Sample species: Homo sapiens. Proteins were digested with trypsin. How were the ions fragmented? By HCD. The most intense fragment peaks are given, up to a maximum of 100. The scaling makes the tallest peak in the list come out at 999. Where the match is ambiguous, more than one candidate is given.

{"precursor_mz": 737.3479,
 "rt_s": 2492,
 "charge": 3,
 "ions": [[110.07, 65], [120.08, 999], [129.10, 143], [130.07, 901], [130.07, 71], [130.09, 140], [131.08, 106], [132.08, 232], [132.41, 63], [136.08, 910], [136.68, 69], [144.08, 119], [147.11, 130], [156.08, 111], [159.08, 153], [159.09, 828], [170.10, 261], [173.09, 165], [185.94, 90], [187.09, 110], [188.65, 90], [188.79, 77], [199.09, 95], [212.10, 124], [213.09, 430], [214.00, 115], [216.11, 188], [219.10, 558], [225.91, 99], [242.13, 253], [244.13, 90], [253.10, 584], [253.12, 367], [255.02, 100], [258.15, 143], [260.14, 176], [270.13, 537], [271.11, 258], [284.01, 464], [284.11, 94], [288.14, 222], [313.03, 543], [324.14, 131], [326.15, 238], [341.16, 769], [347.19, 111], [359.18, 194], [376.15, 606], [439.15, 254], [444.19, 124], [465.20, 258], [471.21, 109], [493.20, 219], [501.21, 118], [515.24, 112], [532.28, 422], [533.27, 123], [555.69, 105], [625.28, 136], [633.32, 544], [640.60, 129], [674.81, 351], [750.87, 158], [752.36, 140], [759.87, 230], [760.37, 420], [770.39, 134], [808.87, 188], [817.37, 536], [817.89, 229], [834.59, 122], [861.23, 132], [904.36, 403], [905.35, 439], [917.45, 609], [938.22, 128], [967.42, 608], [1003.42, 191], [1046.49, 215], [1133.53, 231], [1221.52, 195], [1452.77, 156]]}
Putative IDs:
1. WTAAFN(+0.98)GITNSEFHTGQAEK (0.99)
Mods: deamidation on N6; Molecular formula: C98H140N26O33; Monoisotopic mass: 2209.0076 Da; Bonds covered: 13 of 19; Protein's organism: Homo sapiens
Peak annotations:
110.07 → imm. H
120.08 → imm. F
129.10 → y1-H2O
130.07 → y2-NH3(2+)
130.09 → y1-NH3
147.11 → y1
159.09 → imm. W
173.09 → internal TA
244.13 → internal TAA
258.15 → y2-H2O
260.14 → a2
270.13 → b2-H2O
288.14 → b2
341.16 → b3-H2O
347.19 → y3
359.18 → b3
501.21 → internal SEFH
515.24 → y9-NH3(2+)
532.28 → y5
633.32 → y6
674.81 → y12(2+)
750.87 → y14-H2O(2+)
752.36 → y7-H2O
759.87 → y14(2+)
760.37 → y14(2+) M+1
770.39 → y7
808.87 → y15-NH3(2+)
817.37 → y15(2+)
917.45 → y8
1046.49 → y9
1133.53 → y10